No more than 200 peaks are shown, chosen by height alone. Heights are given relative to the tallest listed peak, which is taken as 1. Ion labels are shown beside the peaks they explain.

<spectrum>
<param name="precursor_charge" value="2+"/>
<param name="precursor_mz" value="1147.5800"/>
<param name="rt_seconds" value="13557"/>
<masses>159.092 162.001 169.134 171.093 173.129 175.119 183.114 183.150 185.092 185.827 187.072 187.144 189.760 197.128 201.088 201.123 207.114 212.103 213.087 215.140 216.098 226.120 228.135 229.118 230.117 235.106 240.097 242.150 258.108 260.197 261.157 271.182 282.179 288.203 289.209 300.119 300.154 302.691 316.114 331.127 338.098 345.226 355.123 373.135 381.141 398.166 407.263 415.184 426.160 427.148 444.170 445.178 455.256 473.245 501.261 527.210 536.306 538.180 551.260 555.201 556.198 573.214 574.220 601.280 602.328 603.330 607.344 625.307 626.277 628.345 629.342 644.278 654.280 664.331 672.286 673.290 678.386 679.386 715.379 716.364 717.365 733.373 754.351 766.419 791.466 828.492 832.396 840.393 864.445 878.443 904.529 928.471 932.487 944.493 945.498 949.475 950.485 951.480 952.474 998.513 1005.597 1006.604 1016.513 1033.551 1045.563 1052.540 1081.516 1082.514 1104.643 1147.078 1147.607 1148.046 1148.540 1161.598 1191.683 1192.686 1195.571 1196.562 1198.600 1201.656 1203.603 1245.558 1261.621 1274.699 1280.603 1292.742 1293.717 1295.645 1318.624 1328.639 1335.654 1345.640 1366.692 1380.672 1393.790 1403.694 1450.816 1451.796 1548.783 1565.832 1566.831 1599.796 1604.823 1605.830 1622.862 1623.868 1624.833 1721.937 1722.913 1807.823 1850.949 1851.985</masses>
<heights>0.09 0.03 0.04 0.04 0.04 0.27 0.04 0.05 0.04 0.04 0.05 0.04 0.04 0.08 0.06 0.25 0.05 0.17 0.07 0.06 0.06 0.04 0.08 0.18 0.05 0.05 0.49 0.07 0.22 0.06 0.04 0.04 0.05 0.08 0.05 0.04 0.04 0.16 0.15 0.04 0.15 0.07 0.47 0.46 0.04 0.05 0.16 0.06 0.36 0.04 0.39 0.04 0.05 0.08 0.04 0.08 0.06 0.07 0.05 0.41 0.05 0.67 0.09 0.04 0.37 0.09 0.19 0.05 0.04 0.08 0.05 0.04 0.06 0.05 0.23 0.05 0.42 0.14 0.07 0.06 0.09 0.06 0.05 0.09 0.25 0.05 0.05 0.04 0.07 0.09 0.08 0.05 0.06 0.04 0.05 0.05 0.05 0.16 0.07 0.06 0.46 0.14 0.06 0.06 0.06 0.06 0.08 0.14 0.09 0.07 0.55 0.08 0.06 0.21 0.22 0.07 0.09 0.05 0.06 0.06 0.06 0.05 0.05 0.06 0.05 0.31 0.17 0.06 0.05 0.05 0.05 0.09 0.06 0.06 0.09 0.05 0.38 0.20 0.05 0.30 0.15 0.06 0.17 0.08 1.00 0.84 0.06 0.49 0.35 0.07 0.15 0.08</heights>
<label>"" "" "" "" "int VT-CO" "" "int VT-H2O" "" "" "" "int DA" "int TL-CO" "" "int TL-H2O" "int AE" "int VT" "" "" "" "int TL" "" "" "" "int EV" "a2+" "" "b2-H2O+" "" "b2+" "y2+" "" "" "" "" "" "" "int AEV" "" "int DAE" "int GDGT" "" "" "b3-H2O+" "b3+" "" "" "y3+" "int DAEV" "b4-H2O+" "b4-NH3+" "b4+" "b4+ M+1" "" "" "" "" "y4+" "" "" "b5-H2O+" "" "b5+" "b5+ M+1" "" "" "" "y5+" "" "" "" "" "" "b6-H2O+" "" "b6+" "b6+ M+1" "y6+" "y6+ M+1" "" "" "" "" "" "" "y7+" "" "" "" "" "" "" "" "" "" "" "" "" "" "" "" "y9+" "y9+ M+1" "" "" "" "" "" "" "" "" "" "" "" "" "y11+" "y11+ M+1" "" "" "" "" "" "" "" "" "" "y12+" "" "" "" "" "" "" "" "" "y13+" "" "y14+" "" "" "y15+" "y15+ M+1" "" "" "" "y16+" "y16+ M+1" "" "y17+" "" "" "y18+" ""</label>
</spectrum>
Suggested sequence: [Acetyl]-SQDAEVGDGTTSVTLLAAEFLK
Certainty: 0.99
Elemental formula: C99H160N24O38; Monoisotopic mass: 2293.1325 Da; Error: +5.6 ppm; Matched intensity: 57%; Bond coverage: 17 of 21; Protein: T-complex protein 1 subunit eta (CCT7, Q99832); Position in protein: 85-106; Species: Homo sapiens; Residues the ladder does not order: S1-Q2, S12-V13, T14-L15, L21-K22

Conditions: The sample derives from Homo sapiens. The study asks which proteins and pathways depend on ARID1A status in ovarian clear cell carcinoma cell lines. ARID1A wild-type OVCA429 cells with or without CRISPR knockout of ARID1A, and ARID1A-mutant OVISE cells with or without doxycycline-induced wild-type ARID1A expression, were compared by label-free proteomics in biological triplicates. Conditions of this sample: strain: OVISE; material: cultured cells; genotype: ARID1A mutant with tet-inducible wild-type ARID1A; treatment: doxycycline (ARID1A induction); dose: 1 µg/ml; time: 96 h; medium: RPMI 1640 with 10% fetal calf serum. The enzyme used for digestion was trypsin. Fragmentation method: HCD.